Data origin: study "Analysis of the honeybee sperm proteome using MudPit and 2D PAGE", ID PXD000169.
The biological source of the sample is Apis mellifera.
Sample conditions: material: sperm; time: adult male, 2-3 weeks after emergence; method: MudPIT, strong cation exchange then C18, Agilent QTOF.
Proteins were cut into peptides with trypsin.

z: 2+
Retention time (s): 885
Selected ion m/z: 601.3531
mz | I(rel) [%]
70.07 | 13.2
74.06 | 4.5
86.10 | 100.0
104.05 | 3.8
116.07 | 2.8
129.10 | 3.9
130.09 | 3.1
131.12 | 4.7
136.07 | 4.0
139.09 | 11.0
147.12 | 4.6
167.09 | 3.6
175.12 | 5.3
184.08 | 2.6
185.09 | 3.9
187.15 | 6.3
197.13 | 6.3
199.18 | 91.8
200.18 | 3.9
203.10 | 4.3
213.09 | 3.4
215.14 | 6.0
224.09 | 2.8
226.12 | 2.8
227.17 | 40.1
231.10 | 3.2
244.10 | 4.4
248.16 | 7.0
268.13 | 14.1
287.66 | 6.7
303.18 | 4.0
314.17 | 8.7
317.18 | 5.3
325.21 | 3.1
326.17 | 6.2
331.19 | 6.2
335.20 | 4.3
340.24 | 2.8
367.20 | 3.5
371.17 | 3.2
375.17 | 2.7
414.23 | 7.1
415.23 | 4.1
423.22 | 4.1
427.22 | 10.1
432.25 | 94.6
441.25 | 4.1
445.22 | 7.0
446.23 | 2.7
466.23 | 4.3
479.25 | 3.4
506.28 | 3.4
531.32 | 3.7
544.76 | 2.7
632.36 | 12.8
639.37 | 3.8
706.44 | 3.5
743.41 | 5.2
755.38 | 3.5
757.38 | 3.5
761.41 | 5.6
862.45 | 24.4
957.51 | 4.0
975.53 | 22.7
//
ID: LIITETVPSTK
Estimated confidence: very strong, 99%
Mods: none; Elemental formula: C54H96N12O18; Bond coverage: 9 of 10; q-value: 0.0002; Organism: Apis mellifera; Termini: one end was not made by the enzyme; Order not shown by the fragments: none
Peaks accounted for:
86.10: immonium L/I
432.25: y4
199.18: a2
227.17: b2
862.45: y8
975.53: y9
70.07: immonium P
632.36: y6
427.22: ETVP internal
414.23: y4-H2O
248.16: y2
187.15: IT-CO internal
197.13: VP internal
215.14: IT internal
761.41: y7
317.18: y3-H2O
743.41: y7-H2O
147.12: y1
74.06: immonium T
203.10: TE-CO internal
335.20: y3
415.23: y4-NH3
423.22: y8-NH3^2+
957.51: y9-H2O
129.10: y1-H2O
185.09: PS internal
531.32: y5
213.09: TE-H2O internal
479.25: y9-H2O^2+
231.10: TE internal
130.09: y1-NH3